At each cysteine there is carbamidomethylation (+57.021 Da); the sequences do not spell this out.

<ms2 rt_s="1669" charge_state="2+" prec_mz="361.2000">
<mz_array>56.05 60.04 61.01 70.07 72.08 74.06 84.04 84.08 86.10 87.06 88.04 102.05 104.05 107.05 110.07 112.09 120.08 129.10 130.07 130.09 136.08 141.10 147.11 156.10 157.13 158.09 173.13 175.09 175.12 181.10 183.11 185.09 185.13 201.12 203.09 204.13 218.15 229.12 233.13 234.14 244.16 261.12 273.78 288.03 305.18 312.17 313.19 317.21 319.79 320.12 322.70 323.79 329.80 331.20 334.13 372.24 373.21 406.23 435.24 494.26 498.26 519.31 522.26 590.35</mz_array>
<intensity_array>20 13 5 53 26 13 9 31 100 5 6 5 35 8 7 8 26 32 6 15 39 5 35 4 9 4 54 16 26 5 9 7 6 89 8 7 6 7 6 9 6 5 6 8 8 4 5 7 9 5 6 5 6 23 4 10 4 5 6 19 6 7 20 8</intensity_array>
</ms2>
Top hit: MALTTGK
Certainty: 99%
Modified residues: none
Calculated mass: 720.3840 Da
Bond coverage: 6 of 6
Protein's organism: Saccharomyces cerevisiae
Precursor neutral mass: 720.385 Da
Stretches of unproven order: none
Matched peaks: 147.11 is y1 +K, 204.13 is y2 +G, 305.18 is y3 +T, 406.23 is y4 +T, 519.31 is y5 +L, 590.35 is y6 +A, 203.09 is b2 +MA, 129.10 is y1-H2O, 130.09 is y1-NH3, 175.09 is a2, 74.06 is imm(T), 84.08 is imm(K-NH3), 86.10 is imm(L/I), 104.05 is imm(M)

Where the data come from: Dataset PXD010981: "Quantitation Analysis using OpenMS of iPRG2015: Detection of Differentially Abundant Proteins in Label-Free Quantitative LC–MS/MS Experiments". The sample is from Saccharomyces cerevisiae. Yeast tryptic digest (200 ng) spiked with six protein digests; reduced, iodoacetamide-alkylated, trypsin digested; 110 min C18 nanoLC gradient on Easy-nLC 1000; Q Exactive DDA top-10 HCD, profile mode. The proteins had been digested by trypsin. Setup: Q Exactive, HCD.